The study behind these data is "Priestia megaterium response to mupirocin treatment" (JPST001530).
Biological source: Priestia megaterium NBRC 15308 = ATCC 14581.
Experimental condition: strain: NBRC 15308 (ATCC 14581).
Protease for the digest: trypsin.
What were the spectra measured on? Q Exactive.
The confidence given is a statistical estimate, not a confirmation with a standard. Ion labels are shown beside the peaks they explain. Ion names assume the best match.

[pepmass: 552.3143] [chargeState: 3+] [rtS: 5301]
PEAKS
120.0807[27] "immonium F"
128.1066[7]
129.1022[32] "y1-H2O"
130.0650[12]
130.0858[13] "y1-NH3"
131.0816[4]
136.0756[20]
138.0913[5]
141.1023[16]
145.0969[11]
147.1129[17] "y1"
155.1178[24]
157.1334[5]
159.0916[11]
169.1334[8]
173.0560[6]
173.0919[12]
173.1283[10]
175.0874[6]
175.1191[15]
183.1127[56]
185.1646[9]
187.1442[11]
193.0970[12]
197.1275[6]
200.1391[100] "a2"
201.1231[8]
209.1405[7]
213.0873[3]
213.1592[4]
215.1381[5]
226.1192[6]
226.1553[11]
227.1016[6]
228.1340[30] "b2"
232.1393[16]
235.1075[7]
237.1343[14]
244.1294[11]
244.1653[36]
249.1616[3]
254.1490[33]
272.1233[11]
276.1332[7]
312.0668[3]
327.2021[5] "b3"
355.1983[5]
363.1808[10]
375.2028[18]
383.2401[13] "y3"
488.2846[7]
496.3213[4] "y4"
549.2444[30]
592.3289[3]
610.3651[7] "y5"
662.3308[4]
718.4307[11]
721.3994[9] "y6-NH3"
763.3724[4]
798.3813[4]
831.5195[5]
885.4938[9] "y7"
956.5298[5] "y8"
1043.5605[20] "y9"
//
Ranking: {"NIVTALSAFQNIHVK": "99%"}
Mods: none
Elemental formula: C75H123N21O21
Monoisotopic mass: 1653.9202 Da
Intensity explained: 34%
Bonds covered: 9 of 14
Order not shown by the fragments: N1-I2, T4-L6, F9-Q10, H13-V14